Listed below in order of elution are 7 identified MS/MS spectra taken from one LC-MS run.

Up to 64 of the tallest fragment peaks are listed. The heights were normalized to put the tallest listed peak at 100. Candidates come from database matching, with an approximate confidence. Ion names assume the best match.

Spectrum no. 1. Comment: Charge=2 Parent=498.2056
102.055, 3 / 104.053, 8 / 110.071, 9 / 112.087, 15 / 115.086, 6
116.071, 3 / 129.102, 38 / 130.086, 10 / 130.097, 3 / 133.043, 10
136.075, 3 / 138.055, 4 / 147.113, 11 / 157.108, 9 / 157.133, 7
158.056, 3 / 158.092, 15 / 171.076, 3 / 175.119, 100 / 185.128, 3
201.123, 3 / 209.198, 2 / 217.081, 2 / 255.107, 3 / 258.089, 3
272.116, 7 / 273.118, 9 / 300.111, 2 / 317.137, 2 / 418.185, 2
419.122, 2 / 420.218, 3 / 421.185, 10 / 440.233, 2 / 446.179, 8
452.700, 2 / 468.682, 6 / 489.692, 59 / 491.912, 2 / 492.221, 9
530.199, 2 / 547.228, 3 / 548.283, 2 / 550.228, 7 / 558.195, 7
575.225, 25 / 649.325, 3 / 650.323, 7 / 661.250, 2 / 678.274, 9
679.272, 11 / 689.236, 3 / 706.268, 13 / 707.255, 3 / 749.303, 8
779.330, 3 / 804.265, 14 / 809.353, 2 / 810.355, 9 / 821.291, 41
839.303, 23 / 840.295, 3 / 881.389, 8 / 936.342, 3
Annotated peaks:
mz,ion
102.055,immonium E
104.053,immonium M
112.087,immonium R-NH3
133.043,immonium C(cam)
157.108,y1-H2O
158.092,y1-NH3
175.119,y1
273.118,y2-NH3
300.111,b2-NH3
317.137,b2
418.185,a3
419.122,internal C[Carbamidomethyl]EE
421.185,y3
446.179,b3
489.692,precursor-NH3 2+
547.228,a4
550.228,y4
558.195,b4-NH3
575.225,b4
678.274,a5
679.272,y5
689.236,b5-NH3
706.268,b5
804.265,b6-NH3
821.291,b6
839.303,y6
Call: RC[Carbamidomethyl]EEMDR
Reliability: almost certain, 99%
Other candidates: none close
PTMs: carbamidomethylation on C2
Molecular formula: C36H62N14O15S2
Bond coverage: 6 of 6
Precursor neutral mass: 994.397 Da

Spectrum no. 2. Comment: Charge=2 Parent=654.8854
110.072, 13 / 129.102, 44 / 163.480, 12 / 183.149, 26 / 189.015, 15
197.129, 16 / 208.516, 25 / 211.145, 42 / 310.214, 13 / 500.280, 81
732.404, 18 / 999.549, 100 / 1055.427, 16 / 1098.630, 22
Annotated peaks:
mz,ion
183.149,a2
197.129,internal PV
211.145,b2
310.214,b3
500.280,y9 2+
732.404,y6
1098.630,y10
Call: LPVPAVKDTVNR
Reliability: highly likely, 90%
Other candidates: none close
PTMs: none
Molecular formula: C58H101N17O17
Bond coverage: 3 of 11
Precursor neutral mass: 1307.756 Da

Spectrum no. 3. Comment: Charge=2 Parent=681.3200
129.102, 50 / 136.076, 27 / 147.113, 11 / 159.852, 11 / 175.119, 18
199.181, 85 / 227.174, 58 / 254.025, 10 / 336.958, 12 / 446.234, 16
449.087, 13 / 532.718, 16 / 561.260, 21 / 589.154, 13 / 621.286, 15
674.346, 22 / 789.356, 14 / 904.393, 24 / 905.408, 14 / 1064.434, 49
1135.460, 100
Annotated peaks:
mz,ion
175.119,y1
199.181,a2
227.174,b2
446.234,y4
532.718,y9 2+
561.260,y5
674.346,y6
904.393,y8
1064.434,y9
1135.460,y10
Call: ILAC[Carbamidomethyl]DDLDEAAR
Reliability: almost certain, 99%
Other candidates: none close
PTMs: carbamidomethylation on C4
Molecular formula: C55H92N16O22S
Bond coverage: 7 of 11
Precursor neutral mass: 1360.625 Da

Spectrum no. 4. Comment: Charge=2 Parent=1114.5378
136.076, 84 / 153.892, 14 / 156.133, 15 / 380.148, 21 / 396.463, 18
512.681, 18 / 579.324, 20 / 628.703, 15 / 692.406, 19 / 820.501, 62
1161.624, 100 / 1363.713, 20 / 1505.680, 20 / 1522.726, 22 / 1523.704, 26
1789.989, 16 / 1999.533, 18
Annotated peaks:
mz,ion
136.076,immonium Y
380.148,b3
579.324,y4
692.406,y5
820.501,y6
1161.624,y9
1522.726,y12
Call: ESYVNLC[Carbamidomethyl]SNPEDKLQIYR
Reliability: highly likely, 90%
Other candidates: none close
PTMs: carbamidomethylation on C7
Molecular formula: C96H150N26O33S
Bond coverage: 6 of 17
Precursor neutral mass: 2227.061 Da

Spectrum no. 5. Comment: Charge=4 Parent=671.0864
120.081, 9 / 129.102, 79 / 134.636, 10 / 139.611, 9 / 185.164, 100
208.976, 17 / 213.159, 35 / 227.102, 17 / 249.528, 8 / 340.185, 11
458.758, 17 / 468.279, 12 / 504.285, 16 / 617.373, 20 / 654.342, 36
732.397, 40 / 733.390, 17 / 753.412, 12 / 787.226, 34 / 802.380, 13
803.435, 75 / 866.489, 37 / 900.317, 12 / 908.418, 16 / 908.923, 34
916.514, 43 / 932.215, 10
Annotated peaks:
mz,ion
129.102,y1-H2O
185.164,a2
213.159,b2
227.102,internal PE
340.185,internal PEL
458.758,y8 2+
468.279,internal KPEL
504.285,y4
617.373,y5
732.397,y6
753.412,b7
802.380,y15 2+
803.435,y7
866.489,b8
908.418,y17 2+
908.923,y17 2+ 13C
916.514,y8
Call: VLGEKPELPDGGDDDDIIADISNRK
Reliability: highly likely, 90%
Other candidates: none close
PTMs: none
Molecular formula: C113H185N31O44
Bond coverage: 9 of 24
Precursor neutral mass: 2680.316 Da

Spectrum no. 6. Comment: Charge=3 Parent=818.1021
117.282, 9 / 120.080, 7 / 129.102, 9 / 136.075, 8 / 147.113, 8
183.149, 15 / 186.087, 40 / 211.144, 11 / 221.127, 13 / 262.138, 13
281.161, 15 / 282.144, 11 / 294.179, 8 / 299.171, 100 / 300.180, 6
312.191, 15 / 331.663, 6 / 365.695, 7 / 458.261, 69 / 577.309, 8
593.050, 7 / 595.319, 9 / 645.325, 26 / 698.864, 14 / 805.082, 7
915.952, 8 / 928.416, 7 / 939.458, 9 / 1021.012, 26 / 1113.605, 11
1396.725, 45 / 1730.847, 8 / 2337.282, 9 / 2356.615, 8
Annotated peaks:
mz,ion
120.080,immonium F
129.102,y1-H2O
136.075,immonium Y
147.113,y1
183.149,internal LP-CO
186.087,b2
211.144,internal LP
262.138,y2
281.161,b3-H2O
282.144,b3-NH3
294.179,internal PLT-H2O
299.171,b3
312.191,internal PLT
458.261,y4
577.309,y5-H2O
595.319,y5
645.325,internal PLTFAD
698.864,y12 2+
915.952,y16 2+
1113.605,y9
1396.725,y12
Call: QGLLPLTFADPADYNKIHPVDK
Reliability: highly likely, 90%
Other candidates: none close
PTMs: none
Molecular formula: C113H174N28O33
Bond coverage: 9 of 21
Precursor neutral mass: 2451.284 Da

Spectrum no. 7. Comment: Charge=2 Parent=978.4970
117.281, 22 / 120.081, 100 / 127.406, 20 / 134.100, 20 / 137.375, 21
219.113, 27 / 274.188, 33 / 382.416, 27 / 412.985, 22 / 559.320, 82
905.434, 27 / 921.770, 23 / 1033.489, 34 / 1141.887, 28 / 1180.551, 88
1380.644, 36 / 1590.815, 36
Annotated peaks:
mz,ion
120.081,immonium F
219.113,b2
274.188,y2
559.320,y5
905.434,y9
1033.489,y10
1180.551,y11
1380.644,b13-NH3
1590.815,y15
Call: FAFPLSLFQGSSDGVEVR
Reliability: highly likely, 90%
Other candidates: none close
PTMs: none
Molecular formula: C90H134N22O27
Bond coverage: 7 of 17
Precursor neutral mass: 1954.979 Da

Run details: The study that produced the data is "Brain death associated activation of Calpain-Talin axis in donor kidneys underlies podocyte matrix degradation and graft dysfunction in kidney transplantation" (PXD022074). Sample: Homo sapiens. Digestion protease: trypsin. The data come from Q Exactive HF.